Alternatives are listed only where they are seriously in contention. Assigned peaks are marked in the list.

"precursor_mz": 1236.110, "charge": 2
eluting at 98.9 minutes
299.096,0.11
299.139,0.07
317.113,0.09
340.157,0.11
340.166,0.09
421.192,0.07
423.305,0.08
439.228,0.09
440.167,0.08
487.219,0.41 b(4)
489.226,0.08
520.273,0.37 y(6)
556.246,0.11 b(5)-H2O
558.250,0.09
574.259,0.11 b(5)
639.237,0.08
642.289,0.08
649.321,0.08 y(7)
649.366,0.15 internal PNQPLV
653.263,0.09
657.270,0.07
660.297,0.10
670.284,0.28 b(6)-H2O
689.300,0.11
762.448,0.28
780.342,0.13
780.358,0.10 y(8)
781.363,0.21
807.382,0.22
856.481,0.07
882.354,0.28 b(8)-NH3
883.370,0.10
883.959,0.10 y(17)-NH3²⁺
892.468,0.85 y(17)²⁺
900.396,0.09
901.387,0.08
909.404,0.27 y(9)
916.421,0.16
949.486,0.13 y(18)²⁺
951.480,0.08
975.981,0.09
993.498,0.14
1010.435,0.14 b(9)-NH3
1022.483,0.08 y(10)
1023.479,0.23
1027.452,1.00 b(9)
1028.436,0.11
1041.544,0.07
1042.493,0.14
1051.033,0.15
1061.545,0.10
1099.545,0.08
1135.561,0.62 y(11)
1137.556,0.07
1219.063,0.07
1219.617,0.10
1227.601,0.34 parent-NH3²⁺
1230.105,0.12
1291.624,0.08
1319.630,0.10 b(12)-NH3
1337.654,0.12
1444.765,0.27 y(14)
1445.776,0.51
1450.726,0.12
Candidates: {"[Gln->pyro-Glu]-QFIDSNPNQPLVILEMESGASAK": "90%"}
Molecular formula: C108H171N27O37S
Matched intensity: 53%
Residues the ladder does not order: Q1-D4, P7-Q9, P10-V12, S18-K23

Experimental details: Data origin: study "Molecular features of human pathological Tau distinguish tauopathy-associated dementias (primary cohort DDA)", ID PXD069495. The sample was taken from Homo sapiens. Conditions of this sample: material: cerebral cortex; clinical group: Alzheimer disease; extract: sarkosyl-insoluble fraction. The enzyme used for digestion was trypsin. The spectra were recorded on timsTOF Pro.